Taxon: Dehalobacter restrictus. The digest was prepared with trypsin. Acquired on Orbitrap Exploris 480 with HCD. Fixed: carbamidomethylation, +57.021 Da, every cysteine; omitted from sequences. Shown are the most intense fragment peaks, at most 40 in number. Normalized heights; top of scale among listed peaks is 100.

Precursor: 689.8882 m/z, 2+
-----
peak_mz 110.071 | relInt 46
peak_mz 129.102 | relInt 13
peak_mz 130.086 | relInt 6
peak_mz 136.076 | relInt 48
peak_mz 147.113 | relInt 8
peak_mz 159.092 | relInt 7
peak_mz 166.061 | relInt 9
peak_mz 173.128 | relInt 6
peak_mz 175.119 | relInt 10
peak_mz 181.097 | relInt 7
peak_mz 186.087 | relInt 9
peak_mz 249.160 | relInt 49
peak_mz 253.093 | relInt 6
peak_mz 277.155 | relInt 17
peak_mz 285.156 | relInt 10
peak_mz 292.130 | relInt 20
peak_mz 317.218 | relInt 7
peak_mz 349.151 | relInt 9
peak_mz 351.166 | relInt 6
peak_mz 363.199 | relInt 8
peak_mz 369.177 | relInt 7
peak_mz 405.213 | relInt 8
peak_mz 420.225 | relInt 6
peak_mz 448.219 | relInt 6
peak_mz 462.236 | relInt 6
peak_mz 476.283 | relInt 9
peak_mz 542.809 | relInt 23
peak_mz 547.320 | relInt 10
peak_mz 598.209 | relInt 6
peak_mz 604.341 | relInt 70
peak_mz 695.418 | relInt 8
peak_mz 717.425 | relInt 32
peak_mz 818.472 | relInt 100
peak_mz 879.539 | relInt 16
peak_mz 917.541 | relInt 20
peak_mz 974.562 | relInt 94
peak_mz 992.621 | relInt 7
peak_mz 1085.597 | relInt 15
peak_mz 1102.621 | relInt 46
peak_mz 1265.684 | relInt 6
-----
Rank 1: IYQGVTLGALSTR
Confidence in the match: firm
Modified residues: none; Molecular formula: C61H103N17O19; Calculated mass: 1377.7616 Da; Precursor error: +0.2 ppm; Protein's organism: Dehalobacter restrictus; Precursor neutral mass: 1377.762 Da
Annotation:
* 818.472 = y8
* 974.562 = y10
* 604.341 = y6
* 249.160 = a2
* 136.076 = immonium Y
* 1102.621 = y11
* 717.425 = y7
* 542.809 = y11-H2O 2+
* 917.541 = y9
* 292.130 = internal-YQ
* 277.155 = b2
* 1085.597 = b11-H2O
* 285.156 = internal-QGV
* 175.119 = y1
* 547.320 = y5
* 349.151 = internal-YQG
* 186.087 = internal-QG
* 476.283 = y4
* 405.213 = b3
* 363.199 = y3
* 1265.684 = y12
* 462.236 = b4
* 448.219 = internal-YQGV